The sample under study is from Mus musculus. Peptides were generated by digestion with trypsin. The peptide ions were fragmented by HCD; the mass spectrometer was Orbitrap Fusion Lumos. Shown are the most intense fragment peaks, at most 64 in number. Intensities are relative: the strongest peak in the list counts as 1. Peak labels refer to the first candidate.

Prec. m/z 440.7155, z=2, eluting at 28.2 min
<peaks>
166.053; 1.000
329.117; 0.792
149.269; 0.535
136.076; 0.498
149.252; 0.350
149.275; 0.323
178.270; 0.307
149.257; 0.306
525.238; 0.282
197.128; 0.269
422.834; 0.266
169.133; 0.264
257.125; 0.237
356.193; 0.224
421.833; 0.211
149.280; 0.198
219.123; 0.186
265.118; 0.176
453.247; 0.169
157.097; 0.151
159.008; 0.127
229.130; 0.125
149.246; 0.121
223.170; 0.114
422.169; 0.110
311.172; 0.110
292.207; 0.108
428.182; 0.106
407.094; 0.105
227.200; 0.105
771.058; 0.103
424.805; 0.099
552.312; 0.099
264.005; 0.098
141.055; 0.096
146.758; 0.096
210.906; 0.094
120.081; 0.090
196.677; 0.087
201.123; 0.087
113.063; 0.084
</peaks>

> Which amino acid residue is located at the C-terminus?
That is methionine (M).

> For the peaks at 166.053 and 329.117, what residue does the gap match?
Observed difference: 163.064. Matching residue: tyrosine (Y). Residue mass: 163.063.

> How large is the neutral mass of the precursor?
879.416 Da, the result of (m/z minus 1.00728) times 2.

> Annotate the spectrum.
  166.053 y1
  329.117 y2
  136.076 imm. Y
  525.238 y4
  257.125 internal GAGA
  356.193 b5
  265.118 y2-CH4SO
  453.247 b6
  157.097 b2
  428.182 y3
  552.312 b7

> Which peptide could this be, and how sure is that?
VGAGAPVYM(+15.99) [very high]

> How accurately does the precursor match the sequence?
m/z calculated: 440.7153. Resulting error: +0.5 ppm.

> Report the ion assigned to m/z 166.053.
The ion at m/z 166.053 is y1, corresponding to the last residue (M), charge 1+.

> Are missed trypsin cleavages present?
No, none.